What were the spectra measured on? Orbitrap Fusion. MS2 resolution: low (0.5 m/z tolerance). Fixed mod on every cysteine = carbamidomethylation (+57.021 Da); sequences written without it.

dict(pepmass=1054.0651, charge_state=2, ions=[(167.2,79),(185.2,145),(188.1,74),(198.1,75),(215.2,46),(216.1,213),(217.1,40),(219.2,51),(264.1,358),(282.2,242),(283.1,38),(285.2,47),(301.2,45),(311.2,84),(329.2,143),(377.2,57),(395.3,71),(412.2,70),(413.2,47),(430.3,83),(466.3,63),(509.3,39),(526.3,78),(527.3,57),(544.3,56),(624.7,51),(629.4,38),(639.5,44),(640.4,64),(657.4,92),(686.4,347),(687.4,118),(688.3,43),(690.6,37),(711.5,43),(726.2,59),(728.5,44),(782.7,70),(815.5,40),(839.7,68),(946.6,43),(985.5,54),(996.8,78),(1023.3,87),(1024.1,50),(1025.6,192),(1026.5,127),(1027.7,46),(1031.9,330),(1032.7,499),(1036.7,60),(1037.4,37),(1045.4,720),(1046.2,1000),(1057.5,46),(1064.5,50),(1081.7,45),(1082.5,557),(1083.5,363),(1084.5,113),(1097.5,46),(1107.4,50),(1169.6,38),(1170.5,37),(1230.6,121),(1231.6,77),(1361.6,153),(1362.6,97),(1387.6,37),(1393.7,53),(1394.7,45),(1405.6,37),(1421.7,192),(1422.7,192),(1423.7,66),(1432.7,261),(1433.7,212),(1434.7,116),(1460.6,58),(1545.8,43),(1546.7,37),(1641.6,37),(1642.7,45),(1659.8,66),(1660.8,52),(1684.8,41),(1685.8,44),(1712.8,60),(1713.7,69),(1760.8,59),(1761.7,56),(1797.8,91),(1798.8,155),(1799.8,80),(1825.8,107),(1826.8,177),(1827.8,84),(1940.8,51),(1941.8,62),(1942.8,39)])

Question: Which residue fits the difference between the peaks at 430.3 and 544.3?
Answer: Peak-to-peak difference 114.0; matches asparagine (N), residue mass 114.0.

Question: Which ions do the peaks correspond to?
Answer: 167.2 is y1-H2O, 185.2 is y1, 188.1 is a2, 198.1 is b2-H2O, 216.1 is b2, 264.1 is y2-H2O, 282.2 is y2, 301.2 is a3, 311.2 is b3-H2O, 329.2 is b3, 377.2 is y3-H2O, 395.3 is y3, 412.2 is b4-H2O, 430.3 is b4, 466.3 is y4, 526.3 is b5-H2O, 544.3 is b5, 639.5 is b6-H2O, 640.4 is b6-NH3, 657.4 is b6, 686.4 is y6, 687.4 is y6 M+1, 690.6 is y12(2+), 728.5 is b7, 815.5 is y7, 946.6 is y17(2+), 985.5 is y9, 1025.6 is b9, 1026.5 is b9 M+1, 1045.4 is precursor-H2O(2+), 1064.5 is y10-H2O, 1082.5 is y10, 1083.5 is y10 M+1, 1230.6 is y11-H2O, 1421.7 is b13, 1422.7 is b13 M+1, 1712.8 is b16, 1713.7 is b16 M+1

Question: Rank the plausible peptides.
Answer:
- NTLTNIAMR[+10.0083]PGLEGYALPR[+10.0083], probability 99%

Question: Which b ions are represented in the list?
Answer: b2, b3, b4, b5, b6, b7, b9, b13 and b16.

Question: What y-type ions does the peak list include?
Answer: y1, y2, y3, y4, y6, y7, y9, y10, y12 and y17.

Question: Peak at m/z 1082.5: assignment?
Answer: Ion: y10. m/z: 1082.5. Corresponds to the last 10 residues (PGLEGYALPR), charge 1+.